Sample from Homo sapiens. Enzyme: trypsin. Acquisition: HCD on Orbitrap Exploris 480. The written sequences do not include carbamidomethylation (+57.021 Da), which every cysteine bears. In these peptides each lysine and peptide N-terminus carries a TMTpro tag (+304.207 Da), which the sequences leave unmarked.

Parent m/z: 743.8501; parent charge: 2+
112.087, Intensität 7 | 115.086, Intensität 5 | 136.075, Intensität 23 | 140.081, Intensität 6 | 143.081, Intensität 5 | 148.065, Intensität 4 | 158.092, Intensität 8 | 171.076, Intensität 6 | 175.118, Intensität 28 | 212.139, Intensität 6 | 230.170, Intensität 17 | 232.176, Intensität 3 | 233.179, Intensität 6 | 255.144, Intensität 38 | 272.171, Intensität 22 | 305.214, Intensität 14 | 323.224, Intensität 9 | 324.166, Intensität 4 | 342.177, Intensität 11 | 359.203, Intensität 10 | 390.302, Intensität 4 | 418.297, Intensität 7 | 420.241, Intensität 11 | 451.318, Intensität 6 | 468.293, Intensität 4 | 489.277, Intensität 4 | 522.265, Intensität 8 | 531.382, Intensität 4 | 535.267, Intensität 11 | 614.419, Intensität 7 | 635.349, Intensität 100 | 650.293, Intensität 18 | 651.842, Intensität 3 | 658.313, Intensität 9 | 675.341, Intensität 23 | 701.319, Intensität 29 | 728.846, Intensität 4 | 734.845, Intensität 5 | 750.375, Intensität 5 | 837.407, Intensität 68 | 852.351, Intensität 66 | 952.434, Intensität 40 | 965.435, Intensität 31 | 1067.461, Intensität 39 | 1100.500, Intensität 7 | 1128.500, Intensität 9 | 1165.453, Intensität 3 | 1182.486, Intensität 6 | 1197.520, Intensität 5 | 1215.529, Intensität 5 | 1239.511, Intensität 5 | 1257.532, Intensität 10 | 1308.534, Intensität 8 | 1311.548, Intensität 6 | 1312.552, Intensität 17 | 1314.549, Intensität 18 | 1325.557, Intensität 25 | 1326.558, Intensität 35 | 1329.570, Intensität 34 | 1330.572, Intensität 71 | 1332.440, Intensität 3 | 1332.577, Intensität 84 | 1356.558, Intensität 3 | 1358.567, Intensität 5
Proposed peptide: DDDSDLYSPR (0.99)
Calculated mass: 1485.6908 Da
Precursor error: -3.5 ppm
Explained intensity: 54%
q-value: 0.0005
Protein: Sorbin and SH3 domain-containing protein 1 (SORBS1, Q9BX66)
Location: 454-463
Protein's organism: Homo sapiens
Precursor neutral mass: 1485.686 Da
What each peak is:
175.118,y1
272.171,y2
359.203,y3
522.265,y4
635.349,y5
750.375,y6
837.407,y7
952.434,y8
1067.461,y9
420.241,b1
535.267,b2
650.293,b3
852.351,b5
965.435,b6
1128.500,b7
1215.529,b8
158.092,y1-17
255.144,y2-17
342.177,y3-17
1197.520,b8-18
1100.500,a7
734.845,prec-18^2
112.087,immonium R-17
136.075,immonium Y
305.214,cleaved tag